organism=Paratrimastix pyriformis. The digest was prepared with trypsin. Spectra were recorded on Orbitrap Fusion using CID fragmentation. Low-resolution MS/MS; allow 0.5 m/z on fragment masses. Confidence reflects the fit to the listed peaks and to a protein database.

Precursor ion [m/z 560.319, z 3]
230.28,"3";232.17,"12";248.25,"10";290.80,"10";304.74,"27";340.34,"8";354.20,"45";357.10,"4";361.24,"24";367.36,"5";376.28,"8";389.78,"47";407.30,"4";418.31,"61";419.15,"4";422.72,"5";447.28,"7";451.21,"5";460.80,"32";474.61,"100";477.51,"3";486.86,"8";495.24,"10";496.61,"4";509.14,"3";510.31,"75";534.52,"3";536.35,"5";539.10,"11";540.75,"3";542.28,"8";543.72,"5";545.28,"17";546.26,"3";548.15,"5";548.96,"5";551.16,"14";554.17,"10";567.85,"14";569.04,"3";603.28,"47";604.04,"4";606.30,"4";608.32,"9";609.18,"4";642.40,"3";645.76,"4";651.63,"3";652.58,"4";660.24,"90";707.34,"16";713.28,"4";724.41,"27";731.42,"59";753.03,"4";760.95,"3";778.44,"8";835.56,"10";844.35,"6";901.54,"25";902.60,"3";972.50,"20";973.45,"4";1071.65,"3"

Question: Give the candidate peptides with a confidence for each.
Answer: (tmt)-HQLVAGLADALEGR (very high, 99%)

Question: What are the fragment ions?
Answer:
232.17	y2
248.25	b2++
304.74	b3++
354.20	b4++
361.24	y3
367.36	b1
389.78	b5++
418.31	b6++
422.72	y8++
451.21	y9++
474.61	b7++
486.86	y10++
495.24	b2
510.31	b8++
536.35	y11++
545.28	y5
546.26	y5 isotope
567.85	b9++
603.28	b10++
608.32	b3
609.18	b3 isotope
642.40	y6-H2O
660.24	y6 or b11++
707.34	b4
724.41	b12++
731.42	y7
753.03	b13++
778.44	b5
835.56	b6
901.54	y9
902.60	y9 isotope
972.50	y10
973.45	y10 isotope
1071.65	y11

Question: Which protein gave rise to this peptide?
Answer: Nucleolar RNA-associated family protein (PAPYR_12486, A0ABQ8U1U5), residues 1321 to 1334.